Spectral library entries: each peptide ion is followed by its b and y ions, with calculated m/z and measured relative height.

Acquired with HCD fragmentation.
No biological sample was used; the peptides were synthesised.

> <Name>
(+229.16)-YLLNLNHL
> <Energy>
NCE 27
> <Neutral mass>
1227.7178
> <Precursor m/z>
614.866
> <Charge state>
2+
       M/Z  Abundance assignment
================================
    549.32        100       b7^2
    269.16         77         y2
    960.57         57         b6
    733.44         20         b4
    846.53         20         b5
    383.20         18         y3
    619.40         12         b3
    506.32          8         b2
    393.23          7         b1
    496.29          4         y4
    610.33          3         y5
    723.41          1         y6
    836.50          1         y7
//

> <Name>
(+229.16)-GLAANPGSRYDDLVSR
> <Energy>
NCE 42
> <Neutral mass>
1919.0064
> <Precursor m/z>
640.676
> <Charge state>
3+
       M/Z  Abundance assignment
================================
    723.86        100      b12^2
    175.12         78         y1
    474.30         78         y4
    471.31         60         b3
    542.35         58         b4
    656.39         53         b5
    589.33         40         y5
    400.28         32         b2
    287.19         23         b1
    666.35         22      b11^2
    262.15         17         y2
    867.42         17         y7
    632.82         13      y11^2
    780.40         13      b13^2
    704.36         12         y6
    361.22          9         y3
    527.30          6       b9^2
    760.88          6      y14^2
    810.47          4         b7
    555.78          3       y9^2
    725.36          3      y13^2
//

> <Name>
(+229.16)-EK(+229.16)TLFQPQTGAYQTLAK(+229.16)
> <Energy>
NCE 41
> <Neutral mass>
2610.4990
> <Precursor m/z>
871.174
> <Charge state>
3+
       M/Z  Abundance assignment
================================
    603.37        100       b6^2
    447.31         76         y2
    539.34         66       b5^2
    376.28         65         y1
    465.80         64       b4^2
    661.44         47         y4
    560.40         41         y3
    409.26         31       b3^2
    789.50         26         y5
    930.60         26         b4
   1077.67         25         b5
   1205.73         23         b6
    817.52         21         b3
    716.47         16         b2
    952.57         13         y6
    359.21         12         b1
    715.92         12       b8^2
   1080.63         10         y8
   1181.67          8         y9
    794.96          6      b10^2
    358.74          5       b2^2
    651.89          5       b7^2
   1023.60          5         y7
    766.45          4       b9^2
    830.48          4      b11^2
   1406.78          4        y11
    703.90          2      y11^2
//

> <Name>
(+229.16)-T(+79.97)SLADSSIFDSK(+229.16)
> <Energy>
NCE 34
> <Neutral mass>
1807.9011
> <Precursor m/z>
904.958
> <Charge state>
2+
       M/Z  Abundance assignment
================================
    463.31        100         y2
   1012.55         34         y7
    725.40         23         y4
    411.18         22         b1
    376.28         20         y1
    578.33         17         y3
   1198.62         15         y9
   1398.73         15        y11
    797.36         14         b5
   1127.58         12         y8
    838.49         10         y5
    611.30          8         b3
    925.52          8         y6
    682.34          6         b4
   1311.70          6        y10
   1346.61          6        b10
    498.22          5         b2
   1231.58          2         b9
    884.40          1         b6
//

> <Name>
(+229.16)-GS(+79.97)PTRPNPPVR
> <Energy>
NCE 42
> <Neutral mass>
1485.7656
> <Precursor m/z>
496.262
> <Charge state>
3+
       M/Z  Abundance assignment
================================
    175.12        100         y1
    679.39         80         y6
    468.29         68         y4
    517.30         49       y9^2
    510.25         33       b7^2
    287.19         19         b1
    371.24         14         y3
    234.65         10       y4^2
    418.25         10       y7^2
    454.19         10         b2
    582.34         10         y5
    340.20          6       y6^2
    404.70          3       b5^2
    274.19          2         y2
    468.77          2       y8^2
//

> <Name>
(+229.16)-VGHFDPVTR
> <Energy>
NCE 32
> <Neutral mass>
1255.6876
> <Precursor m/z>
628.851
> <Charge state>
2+
       M/Z  Abundance assignment
================================
    472.29        100         y4
    785.41         77         b5
    175.12         11         y1
    329.24          8         b1
    928.46          8         y8
    393.21          6       b5^2
    386.26          4         b2
    441.74          4       b6^2
    523.32          4         b3
    670.39          3         b4
    491.27          2       b7^2
    734.38          2         y6
    871.44          2         y7
    276.17          1         y2
    981.54          1         b7
//

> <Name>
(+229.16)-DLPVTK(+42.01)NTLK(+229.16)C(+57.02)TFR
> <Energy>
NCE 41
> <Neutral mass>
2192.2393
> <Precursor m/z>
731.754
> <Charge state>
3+
       M/Z  Abundance assignment
================================
    345.20        100         b1
    458.28         49         b2
    175.12         21         y1
    654.40         13         b4
    555.33         10         b3
    755.45          7         b5
    868.49          7      y12^2
    322.19          6         y2
    583.27          5         y4
    423.24          4         y3
    770.43          4      y10^2
    925.56          4         b6
   1268.70          4         y8
    940.52          3         y5
    470.77          2       y5^2
    527.31          2       y6^2
    577.83          2       y7^2
    634.85          2       y8^2
    925.03          2      y13^2
   1154.66          2         y7
    719.91          1       y9^2
    819.96          1      y11^2
   1039.60          1         b7
   1053.61          1         y6
   1438.80          1         y9
   1539.85          1        y10
//

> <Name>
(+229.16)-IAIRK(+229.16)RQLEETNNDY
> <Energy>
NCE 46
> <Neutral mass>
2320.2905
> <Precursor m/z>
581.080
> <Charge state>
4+
       M/Z  Abundance assignment
================================
    182.08        100         y1
    343.25         30         b1
    414.29         28         b2
    523.01         22       b9^3
    297.11         19         y2
    566.03         19      b10^3
    637.72         19      b12^3
    399.62         10       b6^3
    527.38          8         b3
    442.30          7       b7^3
    480.00          7       b8^3
    599.71          7      b11^3
    342.24          6       b4^2
    675.74          6      b13^3
    520.87          5       b5^2
    848.54          3      b10^2
    598.92          2       b6^2
    784.01          2       b9^2
    956.08          2      b12^2
//

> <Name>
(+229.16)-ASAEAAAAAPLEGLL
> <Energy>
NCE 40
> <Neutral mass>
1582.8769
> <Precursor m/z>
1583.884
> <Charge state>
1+
       M/Z  Abundance assignment
================================
    588.32        100         b4
    730.39         93         b6
    659.36         85         b5
    801.43         67         b7
    388.24         33         b2
    459.28         31         b3
    301.21         28         b1
    872.47         23         b8
    943.50          4         b9
//

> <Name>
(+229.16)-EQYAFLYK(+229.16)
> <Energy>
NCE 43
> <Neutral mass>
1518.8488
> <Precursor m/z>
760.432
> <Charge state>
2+
       M/Z  Abundance assignment
================================
    359.21        100         b1
    487.27         95         b2
    721.37         71         b4
    650.33         64         b3
    376.28         57         y1
    539.34         50         y2
    868.44         40         b5
    652.42         24         y3
    799.49         15         y4
    981.52         12         b6
    870.53          9         y5
   1144.59          4         b7
   1033.59          3         y6
   1161.65          2         y7
//